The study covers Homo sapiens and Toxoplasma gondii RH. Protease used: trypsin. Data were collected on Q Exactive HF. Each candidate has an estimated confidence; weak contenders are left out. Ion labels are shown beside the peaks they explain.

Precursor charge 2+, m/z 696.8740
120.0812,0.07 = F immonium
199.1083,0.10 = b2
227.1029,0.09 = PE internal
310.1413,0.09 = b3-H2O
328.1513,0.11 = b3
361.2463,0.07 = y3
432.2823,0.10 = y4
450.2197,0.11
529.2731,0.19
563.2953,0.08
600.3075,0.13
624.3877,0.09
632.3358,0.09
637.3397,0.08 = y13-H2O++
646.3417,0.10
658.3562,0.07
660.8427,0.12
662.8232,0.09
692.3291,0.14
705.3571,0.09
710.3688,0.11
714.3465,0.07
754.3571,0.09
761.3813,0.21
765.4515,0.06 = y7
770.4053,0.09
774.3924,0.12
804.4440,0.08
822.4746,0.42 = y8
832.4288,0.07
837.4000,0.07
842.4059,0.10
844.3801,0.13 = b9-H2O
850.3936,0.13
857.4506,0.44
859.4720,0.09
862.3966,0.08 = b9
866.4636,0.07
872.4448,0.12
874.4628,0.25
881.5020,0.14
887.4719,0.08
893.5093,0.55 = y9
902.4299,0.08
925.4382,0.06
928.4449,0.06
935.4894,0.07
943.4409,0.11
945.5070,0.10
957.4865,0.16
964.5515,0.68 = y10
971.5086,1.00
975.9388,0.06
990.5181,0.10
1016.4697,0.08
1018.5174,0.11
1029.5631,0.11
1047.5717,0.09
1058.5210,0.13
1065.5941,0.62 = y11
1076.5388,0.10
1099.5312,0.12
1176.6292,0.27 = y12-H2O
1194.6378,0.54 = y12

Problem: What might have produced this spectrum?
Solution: TPETAAGSFVATLK, 0.99

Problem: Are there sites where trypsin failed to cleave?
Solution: Missed cleavages: none.